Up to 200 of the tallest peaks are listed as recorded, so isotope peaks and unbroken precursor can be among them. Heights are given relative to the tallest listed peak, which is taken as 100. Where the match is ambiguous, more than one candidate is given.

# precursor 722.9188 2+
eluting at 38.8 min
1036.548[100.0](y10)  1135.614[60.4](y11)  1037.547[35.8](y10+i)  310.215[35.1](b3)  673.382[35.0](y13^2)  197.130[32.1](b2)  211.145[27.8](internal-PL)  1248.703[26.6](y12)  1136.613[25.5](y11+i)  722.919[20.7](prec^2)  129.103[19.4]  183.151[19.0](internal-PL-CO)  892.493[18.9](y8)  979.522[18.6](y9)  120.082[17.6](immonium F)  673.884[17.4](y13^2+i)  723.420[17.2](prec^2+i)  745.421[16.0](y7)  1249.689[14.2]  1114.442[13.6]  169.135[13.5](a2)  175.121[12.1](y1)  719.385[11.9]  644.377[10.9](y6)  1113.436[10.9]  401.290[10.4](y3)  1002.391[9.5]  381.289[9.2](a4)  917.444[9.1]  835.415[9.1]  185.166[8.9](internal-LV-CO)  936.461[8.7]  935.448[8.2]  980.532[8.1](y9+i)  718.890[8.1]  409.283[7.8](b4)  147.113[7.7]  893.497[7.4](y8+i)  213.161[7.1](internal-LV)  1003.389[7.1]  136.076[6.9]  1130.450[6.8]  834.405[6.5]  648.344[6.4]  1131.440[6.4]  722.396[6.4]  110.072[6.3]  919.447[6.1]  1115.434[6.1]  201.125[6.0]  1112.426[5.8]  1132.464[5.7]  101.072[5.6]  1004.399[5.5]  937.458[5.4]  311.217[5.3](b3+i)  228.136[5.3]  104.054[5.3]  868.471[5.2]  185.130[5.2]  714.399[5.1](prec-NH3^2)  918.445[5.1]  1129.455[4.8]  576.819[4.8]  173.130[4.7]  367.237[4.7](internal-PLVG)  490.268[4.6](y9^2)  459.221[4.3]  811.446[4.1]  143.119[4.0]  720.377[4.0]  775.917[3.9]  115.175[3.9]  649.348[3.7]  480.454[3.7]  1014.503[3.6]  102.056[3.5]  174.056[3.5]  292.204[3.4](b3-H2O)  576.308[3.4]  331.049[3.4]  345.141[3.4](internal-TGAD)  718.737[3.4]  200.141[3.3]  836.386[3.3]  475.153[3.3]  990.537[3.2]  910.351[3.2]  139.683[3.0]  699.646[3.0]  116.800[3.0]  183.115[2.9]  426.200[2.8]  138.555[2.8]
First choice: VPLVGSFTGADLLR 99%
Formula: C66H109N17O19
Precursor mass error: +10.0 ppm
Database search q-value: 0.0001
Protein match: Leucine-binding protein domain-containing protein (C3Y92_09270, A0A4P6HQ90)
Order not fixed by the main ion series: G9-D11

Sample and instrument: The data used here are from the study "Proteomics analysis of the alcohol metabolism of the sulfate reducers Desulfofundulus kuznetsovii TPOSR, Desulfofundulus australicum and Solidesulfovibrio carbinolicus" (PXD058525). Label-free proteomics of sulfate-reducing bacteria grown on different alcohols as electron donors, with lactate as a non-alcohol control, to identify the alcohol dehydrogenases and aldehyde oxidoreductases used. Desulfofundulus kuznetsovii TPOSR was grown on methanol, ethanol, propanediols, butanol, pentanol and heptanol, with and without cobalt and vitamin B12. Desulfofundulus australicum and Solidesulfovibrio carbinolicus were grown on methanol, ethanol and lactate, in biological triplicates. Experimental condition: material: cells; genotype: wild type; treatment: electron donor: methanol; dose: 20 mM; medium: sulfate basal medium with cobalt and vitamin B12; time: mid-exponential phase. Cleavage enzyme: trypsin. Acquisition: HCD on Orbitrap Exploris 480.